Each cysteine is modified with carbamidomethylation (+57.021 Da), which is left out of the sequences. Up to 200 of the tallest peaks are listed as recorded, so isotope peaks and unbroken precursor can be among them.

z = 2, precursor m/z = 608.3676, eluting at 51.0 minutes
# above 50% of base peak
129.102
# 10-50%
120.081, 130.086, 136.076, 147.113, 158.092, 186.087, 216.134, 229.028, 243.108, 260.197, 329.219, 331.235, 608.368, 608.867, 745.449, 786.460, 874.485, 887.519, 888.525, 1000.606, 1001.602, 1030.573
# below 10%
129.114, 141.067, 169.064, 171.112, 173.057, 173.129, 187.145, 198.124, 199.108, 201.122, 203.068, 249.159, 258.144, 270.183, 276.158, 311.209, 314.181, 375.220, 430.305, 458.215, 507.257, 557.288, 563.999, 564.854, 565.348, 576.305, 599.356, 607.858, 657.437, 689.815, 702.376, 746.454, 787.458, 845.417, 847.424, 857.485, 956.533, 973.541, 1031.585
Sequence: SKLTENLVALK
Confidence: high
Runners-up: none in contention
Modified residues: none; Backbone bonds with an ion: 8 of 10
Interpreted peaks:
m/z 129.102: y1-H2O
m/z 130.086: y1-NH3
m/z 147.113: y1
m/z 171.112: int(VA)
m/z 198.124: b2-H2O
m/z 199.108: b2-NH3
m/z 216.134: b2
m/z 260.197: y2
m/z 311.209: b3-H2O
m/z 329.219: b3
m/z 331.235: y3
m/z 430.305: y4
m/z 564.854: y10^2
m/z 608.368: precursor^2
m/z 608.867: precursor^2+i
m/z 657.437: y6
m/z 887.519: y8
m/z 888.525: y8+i
m/z 956.533: b9
m/z 1000.606: y9
m/z 1001.602: y9+i
Probably mixed in: NAGVEGSLIVEK/2 at m/z 608.33, with b2 186.087, b3 243.108, y2 276.158, y7 745.449, y8 874.485, y10 1030.573

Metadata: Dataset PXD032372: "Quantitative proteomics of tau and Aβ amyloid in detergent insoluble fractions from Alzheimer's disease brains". Organism(s): Homo sapiens. The protease here was trypsin. The spectra come from Orbitrap Eclipse, and fragmentation was by HCD.